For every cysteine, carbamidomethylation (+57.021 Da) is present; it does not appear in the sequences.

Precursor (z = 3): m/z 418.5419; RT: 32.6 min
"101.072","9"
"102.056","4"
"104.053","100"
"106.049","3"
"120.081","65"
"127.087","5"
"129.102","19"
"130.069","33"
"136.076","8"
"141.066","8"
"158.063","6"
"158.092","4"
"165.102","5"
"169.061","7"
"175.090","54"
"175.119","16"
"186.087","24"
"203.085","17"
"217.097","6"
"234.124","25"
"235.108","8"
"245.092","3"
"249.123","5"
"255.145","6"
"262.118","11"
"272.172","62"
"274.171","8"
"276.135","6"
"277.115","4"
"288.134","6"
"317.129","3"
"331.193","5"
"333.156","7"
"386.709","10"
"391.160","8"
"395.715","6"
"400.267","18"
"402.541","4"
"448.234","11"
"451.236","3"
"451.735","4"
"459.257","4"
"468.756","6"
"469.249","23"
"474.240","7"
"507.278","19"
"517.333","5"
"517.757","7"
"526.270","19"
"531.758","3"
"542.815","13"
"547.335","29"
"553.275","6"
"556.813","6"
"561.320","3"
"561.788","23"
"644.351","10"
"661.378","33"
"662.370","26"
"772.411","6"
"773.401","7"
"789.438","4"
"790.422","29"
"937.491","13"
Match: MANFQ[Deamidated]NFKPR
Reliability: 98%
Could also be: n/a
Theoretical neutral mass: 1252.6023 Da
Mass error: +1.3 ppm
Cleavages seen: 9 of 9
Species: Homo sapiens
Marked peaks: 104.053 imm(M), 120.081 imm(F), 158.092 y1-NH3, 175.090 a2, 175.119 y1, 186.087 internal-AN, 203.085 b2, 234.124 internal-NF-CO, 255.145 y2-NH3, 262.118 internal-NF, 272.172 y2, 274.171 y4^2+, 317.129 b3, 331.193 y5^2+, 333.156 internal-ANF, 391.160 internal-NFQ[Deamidated], 395.715 y6^2+, 400.267 y3, 469.249 y7^2+, 517.757 y8-NH3^2+, 526.270 y8^2+, 547.335 y4, 553.275 y9-NH3^2+, 561.788 y9^2+, 644.351 y5-NH3, 661.378 y5, 773.401 y6-NH3, 790.422 y6, 937.491 y7

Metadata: The sample was obtained from Homo sapiens. The sample: strain: HEK293T; medium: DMEM with 10% fetal calf serum and 2 mM glutamine; method: Q Exactive, HCD, label-free. Cleaved with trypsin. The experiment used HCD for fragmentation.